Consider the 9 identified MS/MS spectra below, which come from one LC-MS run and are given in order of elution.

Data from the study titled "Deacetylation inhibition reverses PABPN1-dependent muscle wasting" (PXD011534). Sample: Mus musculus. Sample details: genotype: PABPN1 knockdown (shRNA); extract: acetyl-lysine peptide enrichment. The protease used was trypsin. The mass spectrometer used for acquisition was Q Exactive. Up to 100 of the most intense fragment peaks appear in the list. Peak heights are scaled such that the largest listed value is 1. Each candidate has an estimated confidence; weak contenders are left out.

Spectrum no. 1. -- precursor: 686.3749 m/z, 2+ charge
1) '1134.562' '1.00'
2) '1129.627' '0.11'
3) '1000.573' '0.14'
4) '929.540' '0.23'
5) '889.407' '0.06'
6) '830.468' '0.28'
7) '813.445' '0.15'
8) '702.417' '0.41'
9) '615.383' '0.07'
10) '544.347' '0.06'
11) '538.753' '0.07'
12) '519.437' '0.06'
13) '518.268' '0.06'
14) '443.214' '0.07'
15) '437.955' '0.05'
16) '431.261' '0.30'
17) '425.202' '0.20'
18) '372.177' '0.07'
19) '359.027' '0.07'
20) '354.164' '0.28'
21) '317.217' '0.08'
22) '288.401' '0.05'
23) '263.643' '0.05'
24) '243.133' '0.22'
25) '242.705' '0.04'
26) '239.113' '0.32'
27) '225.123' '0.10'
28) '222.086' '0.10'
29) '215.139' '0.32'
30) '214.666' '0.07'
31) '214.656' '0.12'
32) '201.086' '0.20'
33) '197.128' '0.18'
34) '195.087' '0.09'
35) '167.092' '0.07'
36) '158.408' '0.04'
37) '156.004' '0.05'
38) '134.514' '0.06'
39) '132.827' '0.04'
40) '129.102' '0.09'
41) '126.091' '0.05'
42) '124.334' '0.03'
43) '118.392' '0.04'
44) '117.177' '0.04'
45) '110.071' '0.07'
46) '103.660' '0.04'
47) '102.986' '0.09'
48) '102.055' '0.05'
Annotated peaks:
y2: 317.217
y3: 431.261
y4: 544.347
y5: 615.383
y6: 702.417
y7: 830.468
y8: 929.540
y9: 1000.573
y10: 1129.627
b2: 243.133
b3: 372.177
b4: 443.214
y1-18: 129.102
y7-17: 813.445
b2-18: 225.123
b3-18: 354.164
b4-18: 425.202
a1: 102.055
a2: 215.139
EA internal: 201.086
immonium K(ac)-17: 126.091
Putative peptide: ELEAVQSAINK[Acetyl]K
ID confidence: very likely
Mass error: -3.9 ppm
Intensity explained: 54%
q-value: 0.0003
Protein match: Titin (Ttn, A2ASS6)
Order not fixed by the main ion series: E1-L2, K11-K12

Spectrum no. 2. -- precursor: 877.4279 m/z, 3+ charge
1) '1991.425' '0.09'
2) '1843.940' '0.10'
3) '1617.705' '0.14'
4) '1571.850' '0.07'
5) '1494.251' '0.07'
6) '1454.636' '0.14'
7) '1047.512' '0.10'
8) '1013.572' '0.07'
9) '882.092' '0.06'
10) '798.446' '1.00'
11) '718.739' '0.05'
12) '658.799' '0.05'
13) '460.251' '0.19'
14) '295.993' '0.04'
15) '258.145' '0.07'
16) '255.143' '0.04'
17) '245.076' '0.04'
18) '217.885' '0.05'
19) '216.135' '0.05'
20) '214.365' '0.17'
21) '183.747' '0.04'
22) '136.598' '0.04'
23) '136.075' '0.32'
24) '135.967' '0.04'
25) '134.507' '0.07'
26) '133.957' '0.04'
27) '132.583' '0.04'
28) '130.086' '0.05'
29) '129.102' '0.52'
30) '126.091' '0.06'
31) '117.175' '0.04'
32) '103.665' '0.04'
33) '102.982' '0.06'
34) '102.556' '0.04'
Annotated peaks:
y4: 460.251
y7: 798.446
y9: 1013.572
b2: 245.076
b8: 1047.512
b11: 1454.636
b12: 1617.705
y1-18: 129.102
y1-17: 130.086
y2-17: 258.145
SK internal: 216.135
immonium K(ac)-17: 126.091
immonium Y: 136.075
Putative peptide: EDYK[Acetyl]VRVDEYDYSKPIQGQQK
ID confidence: very likely
Mass error: -1.6 ppm
Intensity explained: 69%
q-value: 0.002
Protein match: Succinate dehydrogenase [ubiquinone] flavoprotein subunit, mitochondrial (Sdha, Q8K2B3)
Order not fixed by the main ion series: E1-D2, Y3-D8, E9-D11, S13-K14, P15-Q17, G18-K21

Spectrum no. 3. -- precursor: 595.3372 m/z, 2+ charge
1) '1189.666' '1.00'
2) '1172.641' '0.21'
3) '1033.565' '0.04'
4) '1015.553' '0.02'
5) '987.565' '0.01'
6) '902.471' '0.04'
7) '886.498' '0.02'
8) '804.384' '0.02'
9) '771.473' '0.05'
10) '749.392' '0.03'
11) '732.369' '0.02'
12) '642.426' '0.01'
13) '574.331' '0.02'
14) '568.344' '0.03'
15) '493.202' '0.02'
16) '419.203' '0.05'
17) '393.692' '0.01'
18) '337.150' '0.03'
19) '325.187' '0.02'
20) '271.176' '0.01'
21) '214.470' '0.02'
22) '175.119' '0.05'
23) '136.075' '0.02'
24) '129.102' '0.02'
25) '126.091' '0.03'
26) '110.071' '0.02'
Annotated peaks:
y1: 175.119
y5: 642.426
y6: 771.473
y7: 886.498
y8: 1033.565
b3: 419.203
b6: 732.369
b7: 902.471
b8: 1015.553
y2-17: 271.176
a8: 987.565
precursor: 1189.666
immonium K(ac)-17: 126.091
Putative peptide: RFDEAIK[Acetyl]LR
ID confidence: near certain
Mass error: -1.4 ppm
Intensity explained: 75%
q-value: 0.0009
Protein match: ATP-dependent 6-phosphofructokinase, muscle type (Pfkm, P47857)
Order not fixed by the main ion series: A5-I6

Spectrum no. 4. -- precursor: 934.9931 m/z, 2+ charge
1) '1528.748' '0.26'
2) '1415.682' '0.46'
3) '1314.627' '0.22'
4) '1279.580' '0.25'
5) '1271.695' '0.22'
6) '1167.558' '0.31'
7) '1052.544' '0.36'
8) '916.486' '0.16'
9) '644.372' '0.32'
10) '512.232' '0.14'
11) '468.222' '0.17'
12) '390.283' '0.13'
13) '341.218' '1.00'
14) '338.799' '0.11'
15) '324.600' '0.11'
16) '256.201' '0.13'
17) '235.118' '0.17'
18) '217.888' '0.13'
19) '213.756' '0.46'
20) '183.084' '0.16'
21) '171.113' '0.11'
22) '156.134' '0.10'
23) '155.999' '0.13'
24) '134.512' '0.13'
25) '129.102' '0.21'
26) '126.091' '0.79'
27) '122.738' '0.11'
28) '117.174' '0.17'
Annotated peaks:
y6: 644.372
y10: 1052.544
y11: 1167.558
y12: 1314.627
y13: 1415.682
y14: 1528.748
b2: 171.113
b3: 341.218
y1-18: 129.102
immonium K(ac)-17: 126.091
Putative peptide: GLK[Acetyl]LTFDSSFSPNTGKK
ID confidence: very likely
Mass error: +2.0 ppm
Intensity explained: 57%
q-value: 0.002
Protein match: Non-selective voltage-gated ion channel VDAC1 (Vdac1, Q60932)
Order not fixed by the main ion series: G1-L2, S8-S11, P12-K17

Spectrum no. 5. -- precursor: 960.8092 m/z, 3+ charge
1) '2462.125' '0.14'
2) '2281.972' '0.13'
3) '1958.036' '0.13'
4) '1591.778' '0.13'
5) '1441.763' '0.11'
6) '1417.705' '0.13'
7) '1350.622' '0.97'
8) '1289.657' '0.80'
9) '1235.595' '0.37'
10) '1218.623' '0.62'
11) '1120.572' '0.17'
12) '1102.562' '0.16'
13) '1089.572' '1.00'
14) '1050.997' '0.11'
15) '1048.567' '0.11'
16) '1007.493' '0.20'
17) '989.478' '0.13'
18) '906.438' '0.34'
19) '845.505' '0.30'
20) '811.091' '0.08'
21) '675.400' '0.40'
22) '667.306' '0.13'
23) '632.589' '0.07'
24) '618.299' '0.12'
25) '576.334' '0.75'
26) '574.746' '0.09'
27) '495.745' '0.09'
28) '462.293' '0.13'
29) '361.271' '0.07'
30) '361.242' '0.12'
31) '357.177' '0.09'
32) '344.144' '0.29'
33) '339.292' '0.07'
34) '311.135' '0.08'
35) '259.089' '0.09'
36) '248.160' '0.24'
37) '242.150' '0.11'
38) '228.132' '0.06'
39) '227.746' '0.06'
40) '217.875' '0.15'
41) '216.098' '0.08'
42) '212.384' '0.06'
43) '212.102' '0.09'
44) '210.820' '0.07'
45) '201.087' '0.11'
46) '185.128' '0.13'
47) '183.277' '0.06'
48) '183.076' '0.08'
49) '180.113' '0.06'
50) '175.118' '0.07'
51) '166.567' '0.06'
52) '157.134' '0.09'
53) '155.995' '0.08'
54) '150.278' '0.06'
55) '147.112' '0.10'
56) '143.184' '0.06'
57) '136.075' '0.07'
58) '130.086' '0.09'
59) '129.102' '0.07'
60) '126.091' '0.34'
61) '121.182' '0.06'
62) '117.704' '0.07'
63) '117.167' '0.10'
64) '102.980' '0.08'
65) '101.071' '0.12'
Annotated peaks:
y1: 147.112
y2: 248.160
y3: 361.242
y4: 462.293
y5: 576.334
y6: 675.400
y7: 845.505
y9: 1089.572
y10: 1218.623
y11: 1289.657
y12: 1417.705
b2: 185.128
b8: 906.438
b9: 1007.493
b10: 1120.572
b11: 1235.595
b11^2: 618.299
b12: 1350.622
b14: 1591.778
y1-18: 129.102
y1-17: 130.086
b9-18: 989.478
b10-18: 1102.562
b12-17^2: 667.306
a2: 157.134
EA-18 internal: 183.076
EA internal: 201.087
NT internal: 216.098
LQ internal: 242.150
EE internal: 259.089
LDD internal: 344.144
DLQ internal: 357.177
immonium Q: 101.071
immonium K(ac)-17: 126.091
Putative peptide: ALQEAHQQTLDDLQAEEDK[Acetyl]VNTLTK
ID confidence: near certain
Mass error: -3.2 ppm
Intensity explained: 78%
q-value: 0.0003
Order not fixed by the main ion series: A1-L2, Q3-Q8, E17-D18

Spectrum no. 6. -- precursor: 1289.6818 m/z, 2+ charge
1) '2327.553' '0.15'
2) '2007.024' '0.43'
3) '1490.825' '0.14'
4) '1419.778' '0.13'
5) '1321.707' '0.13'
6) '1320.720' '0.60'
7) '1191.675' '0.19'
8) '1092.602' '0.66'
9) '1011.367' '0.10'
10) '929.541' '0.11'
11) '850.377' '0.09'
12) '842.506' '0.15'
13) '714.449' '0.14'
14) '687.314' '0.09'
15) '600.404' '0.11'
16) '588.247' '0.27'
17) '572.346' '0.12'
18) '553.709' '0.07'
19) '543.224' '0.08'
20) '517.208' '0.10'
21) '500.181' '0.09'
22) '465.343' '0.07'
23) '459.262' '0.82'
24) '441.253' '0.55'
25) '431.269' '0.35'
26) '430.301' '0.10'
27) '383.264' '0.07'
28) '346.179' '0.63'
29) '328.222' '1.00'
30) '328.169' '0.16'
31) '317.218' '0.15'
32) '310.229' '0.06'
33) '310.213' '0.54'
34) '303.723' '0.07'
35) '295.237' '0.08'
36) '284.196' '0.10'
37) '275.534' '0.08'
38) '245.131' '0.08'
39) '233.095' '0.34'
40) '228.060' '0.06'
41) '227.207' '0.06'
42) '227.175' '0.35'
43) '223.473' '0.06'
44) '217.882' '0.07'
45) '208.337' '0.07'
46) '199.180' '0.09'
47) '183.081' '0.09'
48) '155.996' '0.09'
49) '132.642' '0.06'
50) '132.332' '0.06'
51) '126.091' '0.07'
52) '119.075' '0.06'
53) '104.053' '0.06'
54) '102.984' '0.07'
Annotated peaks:
y2: 317.218
y3: 430.301
y5: 600.404
y6: 714.449
y8: 842.506
y9: 929.541
y10: 1092.602
y11: 1191.675
y12: 1320.720
y13: 1419.778
y14: 1490.825
y19: 2007.024
b2: 227.175
b3: 328.222
b4: 459.262
b5: 572.346
b3-18: 310.213
b4-18: 441.253
a2: 199.180
a4: 431.269
TM internal: 233.095
ML internal: 245.131
LK[Acetyl] internal: 284.196
ITM-18 internal: 328.169
ITM internal: 346.179
PSSMN internal: 517.208
PSSMNA internal: 588.247
immonium M: 104.053
immonium K(ac)-17: 126.091
Putative peptide: IITMLPSSMNAVEVYSGANGILK[Acetyl]K
ID confidence: near certain
Mass error: -2.2 ppm
Intensity explained: 81%
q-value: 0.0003
Protein match: 3-hydroxyisobutyrate dehydrogenase, mitochondrial (Hibadh, Q99L13)
Order not fixed by the main ion series: P6-N10, G17-A18, G20-I21, K23-K24

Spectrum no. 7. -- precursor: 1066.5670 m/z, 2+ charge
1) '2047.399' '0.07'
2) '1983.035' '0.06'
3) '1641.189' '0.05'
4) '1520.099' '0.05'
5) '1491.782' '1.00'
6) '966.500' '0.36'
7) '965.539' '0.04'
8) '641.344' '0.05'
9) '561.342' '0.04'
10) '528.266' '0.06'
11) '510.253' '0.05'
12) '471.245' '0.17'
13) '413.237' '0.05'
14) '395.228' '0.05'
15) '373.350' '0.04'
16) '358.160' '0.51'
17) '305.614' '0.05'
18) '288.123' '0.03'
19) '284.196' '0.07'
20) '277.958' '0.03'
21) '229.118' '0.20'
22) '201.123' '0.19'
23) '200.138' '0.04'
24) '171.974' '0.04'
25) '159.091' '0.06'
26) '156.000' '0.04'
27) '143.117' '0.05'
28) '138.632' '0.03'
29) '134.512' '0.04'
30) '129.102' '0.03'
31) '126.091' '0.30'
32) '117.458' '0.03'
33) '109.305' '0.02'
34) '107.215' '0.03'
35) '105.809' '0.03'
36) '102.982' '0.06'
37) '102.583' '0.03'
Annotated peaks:
y8: 966.500
y13: 1491.782
b2: 229.118
b3: 358.160
b4: 471.245
b5: 641.344
y1-18: 129.102
a2: 201.123
IK[Acetyl] internal: 284.196
EIK[Acetyl]-18 internal: 395.228
EIK[Acetyl] internal: 413.237
immonium K(ac)-17: 126.091
immonium K(ac): 143.117
Putative peptide: DIEIK[Acetyl]PSVELPFNTFNVK
ID confidence: very likely
Mass error: -0.3 ppm
Intensity explained: 75%
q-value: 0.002
Protein match: Titin (Ttn, A2ASS6)
Order not fixed by the main ion series: D1-I2, P6-L10, P11-K18

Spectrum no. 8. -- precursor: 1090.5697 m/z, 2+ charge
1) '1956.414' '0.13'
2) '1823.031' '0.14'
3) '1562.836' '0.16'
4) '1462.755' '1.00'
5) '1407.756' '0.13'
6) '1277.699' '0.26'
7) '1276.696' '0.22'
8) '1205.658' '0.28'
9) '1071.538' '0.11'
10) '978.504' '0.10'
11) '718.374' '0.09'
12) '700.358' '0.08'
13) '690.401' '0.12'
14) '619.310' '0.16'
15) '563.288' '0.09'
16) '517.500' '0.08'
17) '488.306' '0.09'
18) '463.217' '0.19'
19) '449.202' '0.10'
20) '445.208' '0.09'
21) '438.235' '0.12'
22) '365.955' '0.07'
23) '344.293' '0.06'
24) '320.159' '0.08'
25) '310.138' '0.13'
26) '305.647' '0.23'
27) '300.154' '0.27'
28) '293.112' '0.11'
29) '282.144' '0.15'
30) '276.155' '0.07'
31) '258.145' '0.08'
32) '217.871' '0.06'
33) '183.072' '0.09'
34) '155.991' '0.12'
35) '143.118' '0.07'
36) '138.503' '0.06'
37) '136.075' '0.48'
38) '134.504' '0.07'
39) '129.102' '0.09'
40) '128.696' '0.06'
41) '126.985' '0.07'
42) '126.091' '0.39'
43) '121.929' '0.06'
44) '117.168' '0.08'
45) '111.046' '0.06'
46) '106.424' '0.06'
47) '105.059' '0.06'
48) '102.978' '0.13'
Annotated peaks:
y2: 276.155
y4: 488.306
y6: 690.401
y11: 1205.658
y12: 1276.696
y14: 1462.755
b3: 320.159
b4: 449.202
b5: 619.310
b6: 718.374
y2-18: 258.145
b6-18: 700.358
a2: 129.102
EK[Acetyl]-18 internal: 282.144
YE internal: 293.112
EK[Acetyl] internal: 300.154
YEK[Acetyl]-18 internal: 445.208
YEK[Acetyl] internal: 463.217
immonium K(ac)-17: 126.091
immonium Y: 136.075
immonium K(ac): 143.118
y12 iso1: 1277.699
Putative peptide: GVYEK[Acetyl]VGEATETALTTLVEK
ID confidence: very likely
Mass error: -0.5 ppm
Intensity explained: 64%
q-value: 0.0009
Protein match: Sarcoplasmic/endoplasmic reticulum calcium ATPase 1 (Atp2a1, Q8R429)
Order not fixed by the main ion series: G1-Y3, G7-E8, T10-L14, L17-V18, E19-K20

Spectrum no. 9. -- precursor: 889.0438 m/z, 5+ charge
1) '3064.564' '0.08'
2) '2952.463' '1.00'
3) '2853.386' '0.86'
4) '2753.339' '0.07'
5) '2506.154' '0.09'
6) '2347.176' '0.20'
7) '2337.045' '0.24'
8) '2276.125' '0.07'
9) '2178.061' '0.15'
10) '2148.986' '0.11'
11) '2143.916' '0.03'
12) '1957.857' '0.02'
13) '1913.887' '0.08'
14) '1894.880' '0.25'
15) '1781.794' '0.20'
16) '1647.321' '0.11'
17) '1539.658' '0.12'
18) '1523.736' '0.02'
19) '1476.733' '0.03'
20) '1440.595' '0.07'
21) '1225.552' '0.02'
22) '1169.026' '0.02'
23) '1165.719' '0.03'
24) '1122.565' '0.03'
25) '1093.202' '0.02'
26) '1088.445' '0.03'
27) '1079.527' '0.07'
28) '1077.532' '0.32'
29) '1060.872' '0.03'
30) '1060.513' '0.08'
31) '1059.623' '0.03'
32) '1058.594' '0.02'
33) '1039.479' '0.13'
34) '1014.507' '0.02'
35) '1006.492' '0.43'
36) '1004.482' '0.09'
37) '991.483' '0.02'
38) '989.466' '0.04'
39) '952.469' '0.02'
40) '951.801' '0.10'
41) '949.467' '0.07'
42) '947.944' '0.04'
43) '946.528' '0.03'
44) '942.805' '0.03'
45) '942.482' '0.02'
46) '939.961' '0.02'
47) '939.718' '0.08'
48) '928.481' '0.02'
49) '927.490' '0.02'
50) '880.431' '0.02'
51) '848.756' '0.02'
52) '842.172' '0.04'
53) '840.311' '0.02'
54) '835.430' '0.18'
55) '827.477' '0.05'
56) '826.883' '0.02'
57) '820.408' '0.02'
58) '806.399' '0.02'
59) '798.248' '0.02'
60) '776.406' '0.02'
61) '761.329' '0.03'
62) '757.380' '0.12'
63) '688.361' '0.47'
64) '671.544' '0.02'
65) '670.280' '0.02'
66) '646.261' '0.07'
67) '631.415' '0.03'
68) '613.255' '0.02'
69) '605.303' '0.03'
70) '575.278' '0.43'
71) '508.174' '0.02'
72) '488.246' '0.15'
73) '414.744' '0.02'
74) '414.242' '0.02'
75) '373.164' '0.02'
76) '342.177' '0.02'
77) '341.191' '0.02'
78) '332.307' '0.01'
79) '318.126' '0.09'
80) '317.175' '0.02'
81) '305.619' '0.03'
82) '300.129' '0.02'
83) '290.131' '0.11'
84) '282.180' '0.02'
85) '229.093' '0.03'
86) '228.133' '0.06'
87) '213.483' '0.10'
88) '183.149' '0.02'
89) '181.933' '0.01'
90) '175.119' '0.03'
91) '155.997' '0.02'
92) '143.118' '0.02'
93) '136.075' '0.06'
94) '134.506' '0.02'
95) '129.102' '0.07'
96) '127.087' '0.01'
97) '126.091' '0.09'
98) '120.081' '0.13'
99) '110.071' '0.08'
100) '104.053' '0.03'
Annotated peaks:
y1: 175.119
y4: 488.246
y5: 575.278
y6: 688.361
y7: 835.430
y8: 949.467
y9: 1006.492
y10: 1077.532
b5: 646.261
b9: 1088.445
b10^2: 613.255
b11^2: 670.280
b12: 1440.595
b13: 1539.658
b14^2: 826.883
b15: 1781.794
b16: 1894.880
b16^2: 947.944
b17^2: 1004.482
b18: 2178.061
b23^3: 880.431
b25: 2853.386
b25^3: 951.801
b26: 2952.463
b26^2: 1476.733
b29^2: 1647.321
y9-17: 989.466
y10-17: 1060.513
b13-18^2: 761.329
IN internal: 228.133
NN internal: 229.093
NNA internal: 300.129
INN internal: 342.177
immonium M: 104.053
immonium H: 110.071
immonium F: 120.081
immonium K(ac)-17: 126.091
immonium K(ac): 143.118
Putative peptide: C[Carbamidomethyl]DVRDPDMVHNTVLELIK[Acetyl]VAGHPDVVINNAAGNFISPSER
ID confidence: near certain
Mass error: -2.9 ppm
Intensity explained: 68%
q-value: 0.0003
Protein match: 2,4-dienoyl-CoA reductase [(3E)-enoyl-CoA-producing], mitochondrial (Decr1, Q9CQ62)
Order not fixed by the main ion series: C1-D5, P6-V9, V19-P23, D24-V25, I27-N29, P37-E39